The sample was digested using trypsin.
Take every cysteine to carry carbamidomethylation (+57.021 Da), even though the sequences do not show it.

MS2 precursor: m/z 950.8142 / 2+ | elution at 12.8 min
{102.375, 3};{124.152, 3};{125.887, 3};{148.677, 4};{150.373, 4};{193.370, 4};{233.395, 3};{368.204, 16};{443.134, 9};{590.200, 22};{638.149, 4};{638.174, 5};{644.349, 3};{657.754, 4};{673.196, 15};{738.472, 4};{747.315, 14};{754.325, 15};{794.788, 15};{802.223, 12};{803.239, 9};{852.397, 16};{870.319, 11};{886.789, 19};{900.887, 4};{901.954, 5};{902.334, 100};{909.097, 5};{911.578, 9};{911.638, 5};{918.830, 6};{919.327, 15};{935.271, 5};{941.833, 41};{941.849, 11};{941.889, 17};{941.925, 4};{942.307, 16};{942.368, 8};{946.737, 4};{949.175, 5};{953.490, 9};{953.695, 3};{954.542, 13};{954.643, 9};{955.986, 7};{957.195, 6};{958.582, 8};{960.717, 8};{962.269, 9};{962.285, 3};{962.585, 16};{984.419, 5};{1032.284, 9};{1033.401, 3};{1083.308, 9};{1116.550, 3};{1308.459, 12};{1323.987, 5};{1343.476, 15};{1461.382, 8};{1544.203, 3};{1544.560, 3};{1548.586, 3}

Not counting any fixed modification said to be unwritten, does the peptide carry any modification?
Yes, report oxidation on M2 and phosphorylation on S3.

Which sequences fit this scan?
KM(+15.99)S(+79.97)DDEDDDEEEYGK
Reliability: very high, 98%

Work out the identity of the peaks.
941.833 [p-H2O++], 886.789 [y14++], 942.307 [p-NH3++], 1343.476 [y11], 673.196 [b5], 754.325 [y6], 802.223 [b6], 1083.308 [b9-CH4SO], 1032.284 [b8], 443.134 [b3]

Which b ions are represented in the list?
b3, b5, b6 and b8.

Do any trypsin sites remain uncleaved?
Yes, 1: after K1.

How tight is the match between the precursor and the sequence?
The calculated value is m/z 950.8193, and the resulting error is -5.4 ppm.